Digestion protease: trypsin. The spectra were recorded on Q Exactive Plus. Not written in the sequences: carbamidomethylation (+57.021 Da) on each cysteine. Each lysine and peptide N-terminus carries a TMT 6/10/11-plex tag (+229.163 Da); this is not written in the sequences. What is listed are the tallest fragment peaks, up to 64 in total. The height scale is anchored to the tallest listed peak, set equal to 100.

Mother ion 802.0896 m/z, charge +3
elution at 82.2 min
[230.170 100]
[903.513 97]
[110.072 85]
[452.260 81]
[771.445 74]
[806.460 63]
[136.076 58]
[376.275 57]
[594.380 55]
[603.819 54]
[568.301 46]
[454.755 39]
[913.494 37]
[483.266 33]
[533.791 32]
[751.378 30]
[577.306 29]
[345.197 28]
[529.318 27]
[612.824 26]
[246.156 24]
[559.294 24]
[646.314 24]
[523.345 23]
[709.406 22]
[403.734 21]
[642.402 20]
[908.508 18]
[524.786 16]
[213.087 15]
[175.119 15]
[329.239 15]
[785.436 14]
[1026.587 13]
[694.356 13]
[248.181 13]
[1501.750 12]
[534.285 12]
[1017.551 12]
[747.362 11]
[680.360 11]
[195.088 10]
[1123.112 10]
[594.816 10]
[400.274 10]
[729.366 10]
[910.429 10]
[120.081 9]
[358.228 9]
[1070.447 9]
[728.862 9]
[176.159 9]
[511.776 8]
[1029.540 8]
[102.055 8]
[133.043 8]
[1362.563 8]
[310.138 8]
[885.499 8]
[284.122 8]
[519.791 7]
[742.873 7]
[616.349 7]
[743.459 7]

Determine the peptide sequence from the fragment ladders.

For precursor m/z 802.0896 and charge 3+: neutral mass 2403.247 Da.

y fragments, read from the C-terminus, starting with one water and one proton (19.018):
y1 376.275: +357.257 = K(+229.16)
y2 523.345: +147.070 = F
y3 594.380: +71.035 = A
y4 709.406: +115.026 = D
y5 806.460: +97.054 = P
y6 903.513: +97.053 = P
y7 1017.551: +114.038 = N
Subtracting the last y ion from MH+: 1386.70 = an open gap

b-ion series, N-terminus onward, starting at 1.007 (a proton):
b1 329.239: +328.232 = V with the terminal +229.16
b2 400.274: +71.035 = A
b3 529.318: +129.044 = E
b4 642.402: +113.084 = L/I
b5 771.445: +129.043 = E
b6 908.508: +137.063 = H
b? 1501.750: +593.242 = an open gap

The complement of y 1017.551 lies 479.20 from b 908.508: an open gap

Result: VAELEH<479.20>NPPDAFK, incomplete where a mass is shown. L stands for leucine or isoleucine, which have the same mass.

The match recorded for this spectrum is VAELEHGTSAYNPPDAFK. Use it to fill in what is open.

Gap 479.20 -> GTSAY (479.202)
The peptide's calculated mass is 2403.248 Da.

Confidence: very strong, 99%
Fragment ions: 102.055 immonium E | 110.072 immonium H | 120.081 immonium F | 136.076 immonium Y | 195.088 HG internal | 213.087 PD internal | 230.170 tag ion | 284.122 PDA internal | 310.138 PPD internal | 329.239 b1 | 376.275 y1 | 400.274 b2 | 403.734 y5^2 | 452.260 y6^2 | 454.755 b6^2 | 483.266 b7^2 | 523.345 y2 | 524.786 b8-H2O^2 | 529.318 b3 | 533.791 b8^2 | 568.301 b9-H2O^2 | 577.306 b9^2 | 594.380 y3 | 603.819 b10-H2O^2 | 612.824 b10^2 | 642.402 b4 | 694.356 b11^2 | 709.406 y4 | 751.378 b12^2 | 771.445 b5 | 806.460 y5 | 885.499 y6-H2O | 903.513 y6 | 908.508 b6 | 1017.551 y7 | 1501.750 b12